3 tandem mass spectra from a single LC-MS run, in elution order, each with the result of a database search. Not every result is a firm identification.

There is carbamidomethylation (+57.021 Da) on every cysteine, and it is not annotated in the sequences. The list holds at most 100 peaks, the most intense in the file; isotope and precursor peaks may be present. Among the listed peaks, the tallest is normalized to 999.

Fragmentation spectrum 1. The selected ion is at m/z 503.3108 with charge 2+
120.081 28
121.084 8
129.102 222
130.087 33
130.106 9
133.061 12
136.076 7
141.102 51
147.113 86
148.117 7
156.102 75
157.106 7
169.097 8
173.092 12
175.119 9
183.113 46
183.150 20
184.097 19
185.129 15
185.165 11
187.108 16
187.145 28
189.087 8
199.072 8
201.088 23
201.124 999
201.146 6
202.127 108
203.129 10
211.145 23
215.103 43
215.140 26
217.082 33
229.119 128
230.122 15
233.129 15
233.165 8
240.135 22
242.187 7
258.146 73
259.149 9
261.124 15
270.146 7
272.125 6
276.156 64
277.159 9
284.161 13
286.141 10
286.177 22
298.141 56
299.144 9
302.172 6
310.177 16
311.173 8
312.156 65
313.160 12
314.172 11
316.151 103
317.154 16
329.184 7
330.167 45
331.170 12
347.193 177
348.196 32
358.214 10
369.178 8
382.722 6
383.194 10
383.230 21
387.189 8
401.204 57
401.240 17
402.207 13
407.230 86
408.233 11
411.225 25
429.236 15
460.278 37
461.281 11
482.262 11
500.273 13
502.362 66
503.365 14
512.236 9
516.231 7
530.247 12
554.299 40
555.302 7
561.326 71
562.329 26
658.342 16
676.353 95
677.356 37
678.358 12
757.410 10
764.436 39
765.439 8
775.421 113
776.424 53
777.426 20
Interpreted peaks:
- 120.08: Imm-F
- 121.08: Imm-F isotope
- 129.10: y1-H2O
- 130.09: y1-NH3
- 130.11: y1-H2O isotope
- 136.08: Imm-Y
- 147.11: y1
- 148.12: y1 isotope
- 242.19: b2
- 310.18: y2
- 382.72: y6 2+
- 407.23: y3
- 408.23: y3 isotope
- 554.30: y4
- 555.30: y4 isotope
- 764.44: y6
- 765.44: y6 isotope
Peptide: LKPIFPYK
Posterior probability: 85%
Alternative assignments: -
Cleavages seen: 5 of 7
Protein match: Phosphoribosylformylglycinamidine synthase (purL, D5RA32)
Further peaks fit a co-eluting peptide: DIVDTIAEK (2+, m/z 502.27): b2 229.12, y2 276.16, y3 347.19, y4 460.28, y5 561.33, y6 676.35, y7 775.42

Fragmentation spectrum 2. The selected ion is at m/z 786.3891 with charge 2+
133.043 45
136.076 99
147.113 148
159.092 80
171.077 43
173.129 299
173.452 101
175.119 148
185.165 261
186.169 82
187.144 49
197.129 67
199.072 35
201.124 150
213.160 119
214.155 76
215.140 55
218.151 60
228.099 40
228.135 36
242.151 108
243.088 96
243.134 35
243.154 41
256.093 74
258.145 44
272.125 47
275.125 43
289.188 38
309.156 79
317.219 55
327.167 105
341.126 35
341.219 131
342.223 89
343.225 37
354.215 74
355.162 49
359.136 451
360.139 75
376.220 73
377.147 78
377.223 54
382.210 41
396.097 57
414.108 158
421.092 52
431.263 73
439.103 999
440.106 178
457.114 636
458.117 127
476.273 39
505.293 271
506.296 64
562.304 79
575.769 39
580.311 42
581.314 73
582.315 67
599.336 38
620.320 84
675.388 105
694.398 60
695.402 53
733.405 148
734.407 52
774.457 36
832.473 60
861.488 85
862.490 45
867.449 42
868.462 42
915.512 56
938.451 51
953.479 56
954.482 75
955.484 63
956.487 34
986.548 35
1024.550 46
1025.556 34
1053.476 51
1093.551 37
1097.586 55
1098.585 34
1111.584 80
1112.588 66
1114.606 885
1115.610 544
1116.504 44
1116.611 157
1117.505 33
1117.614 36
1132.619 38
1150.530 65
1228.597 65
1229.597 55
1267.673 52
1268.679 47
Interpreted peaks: no ion series assigned
Peptide: unassigned

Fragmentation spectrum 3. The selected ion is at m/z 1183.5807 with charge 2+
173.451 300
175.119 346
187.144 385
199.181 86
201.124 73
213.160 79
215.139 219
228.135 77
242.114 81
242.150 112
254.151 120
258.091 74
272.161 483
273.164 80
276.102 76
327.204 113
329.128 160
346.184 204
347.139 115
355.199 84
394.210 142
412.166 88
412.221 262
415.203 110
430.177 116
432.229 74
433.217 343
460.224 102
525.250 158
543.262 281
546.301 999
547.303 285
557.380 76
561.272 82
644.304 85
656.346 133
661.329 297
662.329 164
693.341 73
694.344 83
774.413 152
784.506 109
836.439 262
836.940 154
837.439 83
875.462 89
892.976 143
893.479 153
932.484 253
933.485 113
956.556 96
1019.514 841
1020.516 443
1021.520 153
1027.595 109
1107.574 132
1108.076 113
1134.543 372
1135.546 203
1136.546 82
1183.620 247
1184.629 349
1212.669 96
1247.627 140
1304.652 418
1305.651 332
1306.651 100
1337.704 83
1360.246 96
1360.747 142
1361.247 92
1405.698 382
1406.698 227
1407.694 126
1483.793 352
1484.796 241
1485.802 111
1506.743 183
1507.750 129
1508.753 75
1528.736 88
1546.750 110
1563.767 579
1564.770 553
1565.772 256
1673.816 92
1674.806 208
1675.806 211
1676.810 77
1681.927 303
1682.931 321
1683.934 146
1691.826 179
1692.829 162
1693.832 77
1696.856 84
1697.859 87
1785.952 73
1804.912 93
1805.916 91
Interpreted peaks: no ion series assigned
Peptide: unknown

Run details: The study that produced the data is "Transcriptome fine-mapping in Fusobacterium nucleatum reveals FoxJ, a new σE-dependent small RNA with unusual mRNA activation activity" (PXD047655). Sample from Fusobacterium nucleatum subsp. nucleatum ATCC 23726. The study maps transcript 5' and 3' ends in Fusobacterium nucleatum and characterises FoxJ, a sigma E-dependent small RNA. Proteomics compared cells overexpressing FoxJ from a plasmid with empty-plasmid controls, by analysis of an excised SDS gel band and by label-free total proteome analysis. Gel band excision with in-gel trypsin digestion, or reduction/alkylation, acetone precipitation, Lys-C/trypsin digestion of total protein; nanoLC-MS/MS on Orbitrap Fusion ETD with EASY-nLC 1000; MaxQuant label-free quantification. Conditions of this sample: strain: ATCC 23726; material: cells; genome: NZ_CP028109.1. Enzymatic digestion was performed using trypsin. Mass spectrometer: Orbitrap Fusion. Fragmentation method: HCD.